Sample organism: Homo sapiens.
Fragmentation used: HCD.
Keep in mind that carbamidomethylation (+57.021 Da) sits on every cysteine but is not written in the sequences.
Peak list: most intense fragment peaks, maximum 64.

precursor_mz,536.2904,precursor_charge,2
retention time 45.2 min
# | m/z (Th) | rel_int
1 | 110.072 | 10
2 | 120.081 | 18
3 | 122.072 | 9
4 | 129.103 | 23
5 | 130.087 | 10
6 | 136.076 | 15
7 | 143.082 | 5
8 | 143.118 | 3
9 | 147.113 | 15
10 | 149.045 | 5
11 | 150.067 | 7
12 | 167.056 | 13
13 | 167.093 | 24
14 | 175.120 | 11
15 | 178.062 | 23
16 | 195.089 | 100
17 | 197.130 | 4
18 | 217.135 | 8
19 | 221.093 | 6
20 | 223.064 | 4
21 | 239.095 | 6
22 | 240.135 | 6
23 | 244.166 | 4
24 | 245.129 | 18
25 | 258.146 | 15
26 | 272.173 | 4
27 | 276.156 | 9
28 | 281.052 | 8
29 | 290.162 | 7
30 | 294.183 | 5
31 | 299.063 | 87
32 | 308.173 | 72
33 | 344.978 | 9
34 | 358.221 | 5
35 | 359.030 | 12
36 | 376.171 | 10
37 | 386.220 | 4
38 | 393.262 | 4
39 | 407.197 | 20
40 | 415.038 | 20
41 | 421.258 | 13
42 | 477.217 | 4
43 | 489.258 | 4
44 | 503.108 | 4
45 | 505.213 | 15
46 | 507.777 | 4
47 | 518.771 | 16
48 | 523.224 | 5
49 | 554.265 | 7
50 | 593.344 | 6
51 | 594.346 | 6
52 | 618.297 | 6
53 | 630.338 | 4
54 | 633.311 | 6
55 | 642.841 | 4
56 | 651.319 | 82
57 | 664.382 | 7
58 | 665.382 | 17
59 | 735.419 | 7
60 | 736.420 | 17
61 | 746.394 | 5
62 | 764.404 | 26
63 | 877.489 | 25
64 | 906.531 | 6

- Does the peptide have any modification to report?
  No modifications to list.

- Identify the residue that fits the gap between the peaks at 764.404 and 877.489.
  Peak-to-peak difference 113.085; matches leucine or isoleucine (L/I), residue mass 113.084.

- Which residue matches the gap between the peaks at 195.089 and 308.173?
  Between the peaks lies a gap of 113.084, matching leucine or isoleucine (L/I), for which the residue mass is 113.084.

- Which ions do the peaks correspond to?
  b2 = 195.089, y5 = 651.319, b3 = 308.173, y6 = 764.404, y7 = 877.489, a2 = 167.093, y1-H2O = 129.103, y3 = 407.197, internal PF = 245.129, imm(F) = 120.081, b6 = 665.382, internal PFME = 505.213, y1 = 147.113, y2-H2O = 258.146, b4 = 421.258, y1-NH3 = 130.087, imm(H) = 110.072, internal PFM = 376.171, y2 = 276.156, internal PF-CO = 217.135, y4 = 554.265, b3-H2O = 290.162, y5-H2O = 633.311, y6-H2O = 746.394, y8(2+) = 507.777, a4 = 393.262, internal IPFM = 489.258

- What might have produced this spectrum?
  #1 GHLIPFMEK [99%]

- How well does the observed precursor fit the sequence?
  Taking 536.2864 as the calculated m/z, the error equals +7.4 ppm.

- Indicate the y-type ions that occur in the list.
  y1, y2, y3, y4, y5, y6, y7 and y8.